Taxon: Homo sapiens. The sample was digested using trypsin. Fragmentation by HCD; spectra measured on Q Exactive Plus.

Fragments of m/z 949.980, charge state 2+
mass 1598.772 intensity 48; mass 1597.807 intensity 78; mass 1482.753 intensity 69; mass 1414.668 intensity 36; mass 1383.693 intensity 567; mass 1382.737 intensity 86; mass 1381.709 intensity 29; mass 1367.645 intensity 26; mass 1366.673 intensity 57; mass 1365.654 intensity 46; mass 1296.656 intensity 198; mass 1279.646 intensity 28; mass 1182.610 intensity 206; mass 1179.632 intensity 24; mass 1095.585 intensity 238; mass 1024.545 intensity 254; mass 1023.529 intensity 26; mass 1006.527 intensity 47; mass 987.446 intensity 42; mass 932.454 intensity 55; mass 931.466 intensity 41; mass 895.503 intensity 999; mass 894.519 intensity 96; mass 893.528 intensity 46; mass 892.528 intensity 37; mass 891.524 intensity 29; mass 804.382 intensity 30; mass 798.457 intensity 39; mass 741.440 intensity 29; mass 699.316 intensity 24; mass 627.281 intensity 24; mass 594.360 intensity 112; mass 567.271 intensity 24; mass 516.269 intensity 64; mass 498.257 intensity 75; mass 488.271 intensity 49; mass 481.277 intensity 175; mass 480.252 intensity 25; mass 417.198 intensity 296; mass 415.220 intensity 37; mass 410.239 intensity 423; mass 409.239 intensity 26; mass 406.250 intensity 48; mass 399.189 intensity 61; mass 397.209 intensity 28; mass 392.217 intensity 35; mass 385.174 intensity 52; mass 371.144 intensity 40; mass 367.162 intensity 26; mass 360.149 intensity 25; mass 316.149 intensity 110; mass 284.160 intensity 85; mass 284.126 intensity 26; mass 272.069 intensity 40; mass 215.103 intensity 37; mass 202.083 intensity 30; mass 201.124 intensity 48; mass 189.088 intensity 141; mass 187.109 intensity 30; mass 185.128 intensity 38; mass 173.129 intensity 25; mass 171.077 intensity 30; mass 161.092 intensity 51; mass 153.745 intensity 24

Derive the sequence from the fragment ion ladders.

The precursor at m/z 949.980 with charge 2+ has a neutral mass of 1897.945 Da.

Reading the y ions from the C-terminus, with water plus a proton (19.018) as the start:
y1 185.128: +166.110 = R(+10.01)
y? 410.239: +225.111 = maybe P + Q; order not shown
y? 481.277: +71.038 = A
y? 594.360: +113.083 = L/I
y? 741.440: +147.080 = F
y? 798.457: +57.017 = G
y? 895.503: +97.046 = P
y? 1024.545: +129.042 = E
y? 1095.585: +71.040 = A
y? 1182.610: +87.025 = S
y? 1296.656: +114.046 = N
y? 1383.693: +87.037 = S
y? 1482.753: +99.060 = V
Gap from the last y ion to MH+: 416.20 = residues left unassigned

b fragments, read from the N-terminus, starting with one proton (1.007):
b2 189.088: +188.081 = maybe G + M, or S + T; order not shown
b4 417.198: +228.110 = maybe D + L/I, or E + V, or M + P; order not shown
b5 516.269: +99.071 = V
b? 804.382: +288.113 = residues left unassigned

Together the steps give {188.081}{228.110}VSNSAEPGFLA{225.111}R(+10), with each open stretch written as its mass. Each L may be isoleucine.

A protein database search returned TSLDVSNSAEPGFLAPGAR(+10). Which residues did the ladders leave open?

188.081: TS, 188.080 by calculation
228.110: LD, 228.111 by calculation
225.111: PGA, 225.111 by calculation
Whole peptide: calculated 1897.941 Da, measured 1897.945.

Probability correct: 99%
Peak labels: 161.092 a2 | 171.077 b2-18 | 173.129 internal SL-28 | 185.128 y1 | 187.109 internal VS | 189.088 b2 | 201.124 internal SL | 202.083 internal SN | 215.103 internal DV | 284.126 internal EPG | 284.160 b3-18 | 316.149 internal SLD | 385.174 internal SAEP | 399.189 b4-18 | 410.239 y4 | 415.220 internal SLDV | 417.198 b4 | 481.277 y5 | 488.271 a5 | 498.257 b5-18 | 516.269 b5 | 594.360 y6 | 741.440 y7 | 798.457 y8 | 804.382 b8 | 895.503 y9 | 1006.527 y10-18 | 1024.545 y10 | 1095.585 y11 | 1182.610 y12 | 1279.646 y13-17 | 1296.656 y13 | 1366.673 y14-17 | 1383.693 y14 | 1482.753 y15 | 1597.807 y16